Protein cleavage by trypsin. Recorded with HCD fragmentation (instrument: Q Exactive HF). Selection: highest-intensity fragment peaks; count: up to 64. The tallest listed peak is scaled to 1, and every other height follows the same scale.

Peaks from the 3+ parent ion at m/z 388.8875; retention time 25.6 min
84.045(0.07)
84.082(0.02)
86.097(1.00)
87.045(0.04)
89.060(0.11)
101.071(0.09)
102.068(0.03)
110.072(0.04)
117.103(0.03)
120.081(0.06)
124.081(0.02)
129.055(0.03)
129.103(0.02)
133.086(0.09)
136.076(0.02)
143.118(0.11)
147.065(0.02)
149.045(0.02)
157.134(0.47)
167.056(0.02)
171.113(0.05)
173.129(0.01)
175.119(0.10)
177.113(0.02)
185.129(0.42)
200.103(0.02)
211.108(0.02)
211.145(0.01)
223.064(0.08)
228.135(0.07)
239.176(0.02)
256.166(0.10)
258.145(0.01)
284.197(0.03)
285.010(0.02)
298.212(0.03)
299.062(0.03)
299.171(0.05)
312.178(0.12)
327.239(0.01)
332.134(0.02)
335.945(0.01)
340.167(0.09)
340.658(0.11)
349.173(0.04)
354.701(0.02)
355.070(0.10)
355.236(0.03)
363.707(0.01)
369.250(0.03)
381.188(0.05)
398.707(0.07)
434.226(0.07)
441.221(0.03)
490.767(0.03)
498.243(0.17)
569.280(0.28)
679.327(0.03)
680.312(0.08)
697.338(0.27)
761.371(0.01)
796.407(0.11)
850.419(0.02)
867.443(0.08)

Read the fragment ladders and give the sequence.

The precursor ion at m/z 388.8875 carries charge 3+, so its neutral mass is 1163.641 Da.

Start at 19.018 (water plus a proton) and follow the y series from the C-terminus:
y1 175.119: +156.101 = R
y2 312.178: +137.059 = H
y3 441.221: +129.043 = E
y4 498.243: +57.022 = G
y5 569.280: +71.037 = A
y6 697.338: +128.058 = Q
y7 796.407: +99.069 = V
y8 867.443: +71.036 = A
Last y ion to MH+: 297.20 = a gap (residues unknown)

b series (read from the N-terminus; start 1.007, a proton):
b2 185.129: +184.122 = tentatively A + L/I, order unknown
b3 298.212: +113.083 = L/I
b4 369.250: +71.038 = A

Combined: (184.122 Da)LAVQAGEHR. These steps give only the mass of each gap. L stands for leucine or isoleucine, which have the same mass.

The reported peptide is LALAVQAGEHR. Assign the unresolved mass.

Gap 184.122 -> LA (184.121)
Its calculated mass is 1163.641 Da, and the precursor gives 1163.641.

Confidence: 0.99
Explained peaks: y(1) at 175.119, y(2) at 312.178, y(3) at 441.221, y(4) at 498.243, y(5) at 569.280, y(6) at 697.338, y(6)++ at 349.173, y(7) at 796.407, y(7)++ at 398.707, y(8) at 867.443, y(8)++ at 434.226, y(9)++ at 490.767, b(2) at 185.129, b(3) at 298.212, b(4) at 369.250, y(6)-H2O at 679.327, y(6)-NH3 at 680.312, y(6)-H2O++ at 340.167, y(6)-NH3++ at 340.658, y(8)-NH3 at 850.419, a(2) at 157.134, int. AV-CO at 143.118, int. AV at 171.113, int. QA at 200.103, int. VQ at 228.135, int. ALA at 256.166, int. LAV at 284.197, int. AVQ at 299.171, int. ALAV at 355.236, immonium E-H2O at 84.045, immonium L/I at 86.097, immonium Q at 101.071, immonium H at 110.072